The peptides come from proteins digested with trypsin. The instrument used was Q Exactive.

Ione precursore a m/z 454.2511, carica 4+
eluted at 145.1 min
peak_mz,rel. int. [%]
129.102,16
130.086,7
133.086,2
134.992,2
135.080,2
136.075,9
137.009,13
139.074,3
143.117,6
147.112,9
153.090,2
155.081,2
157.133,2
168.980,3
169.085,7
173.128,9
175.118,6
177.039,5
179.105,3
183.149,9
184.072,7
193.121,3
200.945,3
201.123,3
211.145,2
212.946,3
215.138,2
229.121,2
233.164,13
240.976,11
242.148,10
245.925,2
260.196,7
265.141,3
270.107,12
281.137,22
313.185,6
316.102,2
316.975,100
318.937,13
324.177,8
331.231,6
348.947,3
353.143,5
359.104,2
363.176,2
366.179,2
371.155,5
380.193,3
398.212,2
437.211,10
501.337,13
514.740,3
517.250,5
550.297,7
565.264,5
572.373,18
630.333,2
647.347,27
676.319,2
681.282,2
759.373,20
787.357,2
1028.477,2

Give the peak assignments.
759.373  b6
572.373  y6
129.102  y1-H2O
501.337  y5
270.107  int(PGD)
242.148  int(LAG)
147.112  y1
130.086  y1-NH3
260.196  y2
331.231  y3
313.185  int(AGLA)
565.264  b10++
517.250  b4
371.155  int(PGDT)
514.740  b9++
380.193  b3
630.333  b5
215.138  a2
1028.477  b9

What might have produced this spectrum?
LEHHLEPGDTLAGLALK (firm)

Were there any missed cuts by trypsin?
Missed cleavages: none.